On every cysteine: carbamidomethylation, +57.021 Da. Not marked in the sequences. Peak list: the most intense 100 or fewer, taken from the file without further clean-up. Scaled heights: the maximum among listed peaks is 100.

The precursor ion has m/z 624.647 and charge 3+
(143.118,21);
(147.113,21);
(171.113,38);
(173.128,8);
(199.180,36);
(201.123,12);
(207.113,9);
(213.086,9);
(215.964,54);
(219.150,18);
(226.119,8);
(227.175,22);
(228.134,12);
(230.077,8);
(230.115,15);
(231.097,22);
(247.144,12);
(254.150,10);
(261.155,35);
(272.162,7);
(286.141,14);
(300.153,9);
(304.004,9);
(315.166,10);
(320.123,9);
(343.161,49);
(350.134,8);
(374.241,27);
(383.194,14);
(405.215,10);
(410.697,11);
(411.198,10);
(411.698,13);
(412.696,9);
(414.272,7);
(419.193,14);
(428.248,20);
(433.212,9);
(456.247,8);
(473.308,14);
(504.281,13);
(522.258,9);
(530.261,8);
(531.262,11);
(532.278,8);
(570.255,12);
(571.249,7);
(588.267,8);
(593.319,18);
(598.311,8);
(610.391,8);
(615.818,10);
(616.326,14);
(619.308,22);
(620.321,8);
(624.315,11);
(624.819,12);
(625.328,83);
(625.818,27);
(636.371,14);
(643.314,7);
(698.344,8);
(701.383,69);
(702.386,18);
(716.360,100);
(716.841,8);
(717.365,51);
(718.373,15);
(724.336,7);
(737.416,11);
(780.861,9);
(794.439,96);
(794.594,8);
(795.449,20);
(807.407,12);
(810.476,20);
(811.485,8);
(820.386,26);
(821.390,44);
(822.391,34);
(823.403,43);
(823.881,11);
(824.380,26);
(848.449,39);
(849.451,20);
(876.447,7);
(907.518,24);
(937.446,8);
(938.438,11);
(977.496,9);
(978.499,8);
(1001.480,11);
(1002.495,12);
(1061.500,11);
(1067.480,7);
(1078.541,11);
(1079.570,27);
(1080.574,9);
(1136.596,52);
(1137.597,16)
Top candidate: LLSSGFSLEDPQTHANR
Confidence in the match: 0.55
Measured neutral mass: 1870.919 Da
Fragment assignments:
mz,ion
598.31,y5
823.40,y7
938.44,y8
1067.48,y9
227.18,b2
199.18,a2

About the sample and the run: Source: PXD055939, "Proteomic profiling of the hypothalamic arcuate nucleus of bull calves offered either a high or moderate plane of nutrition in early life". Sample from Bos taurus. Recorded for this sample: material: hypothalamic arcuate nucleus. The proteins underwent trypsin digestion. Mass spectrometer: Q Exactive HF. Fragmentation method: HCD.